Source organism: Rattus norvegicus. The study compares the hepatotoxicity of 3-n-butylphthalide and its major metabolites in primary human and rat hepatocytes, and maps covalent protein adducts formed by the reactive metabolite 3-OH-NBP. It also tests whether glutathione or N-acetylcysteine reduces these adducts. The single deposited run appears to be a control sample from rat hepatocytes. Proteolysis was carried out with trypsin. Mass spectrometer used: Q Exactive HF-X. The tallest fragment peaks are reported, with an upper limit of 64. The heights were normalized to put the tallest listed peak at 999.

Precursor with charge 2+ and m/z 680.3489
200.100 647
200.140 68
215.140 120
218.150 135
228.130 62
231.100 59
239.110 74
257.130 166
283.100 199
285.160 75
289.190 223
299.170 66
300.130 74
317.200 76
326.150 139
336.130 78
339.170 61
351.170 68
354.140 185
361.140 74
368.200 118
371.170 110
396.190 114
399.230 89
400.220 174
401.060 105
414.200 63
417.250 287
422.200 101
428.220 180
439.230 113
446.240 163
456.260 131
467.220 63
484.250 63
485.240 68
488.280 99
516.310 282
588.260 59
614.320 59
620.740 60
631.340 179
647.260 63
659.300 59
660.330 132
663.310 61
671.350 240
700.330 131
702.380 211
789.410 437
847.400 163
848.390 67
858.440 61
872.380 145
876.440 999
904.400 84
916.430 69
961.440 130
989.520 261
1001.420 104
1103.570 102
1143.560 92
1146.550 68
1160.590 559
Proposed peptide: AQGNLSSADVQAAK
Certainty: 99%
PTMs: none; Molecular formula: C55H94N18O22; Precursor mass error: +3.1 ppm; Explained intensity: 61%; Bonds covered: 11 of 13; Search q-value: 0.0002; Source protein: Cytochrome b-c1 complex subunit 2, mitochondrial (Uqcrc2, P32551); Residues: 361-374; Taxon: Rattus norvegicus
Labelled peaks: 876.440: y9 | 200.100: b2 | 1160.590: y12 | 789.410: y8 | 417.250: y4 | 516.310: y5 | 989.520: y10 | 671.350: parent-H2O(2+) | 289.190: y3 | 702.380: y7 | 354.140: b4-NH3 | 631.340: y6 | 400.220: y4-NH3 | 218.150: y2 | 456.260: a5 | 371.170: b4 | 1103.570: y11 | 1143.560: y12-NH3 | 239.110: b3-H2O | 300.130: int(QGN) | 200.140: y2-H2O | 299.170: int(VQA) | 484.250: b5 | 414.200: int(ADVQ) | 467.220: b5-NH3 | 858.440: y9-H2O | 614.320: y6-NH3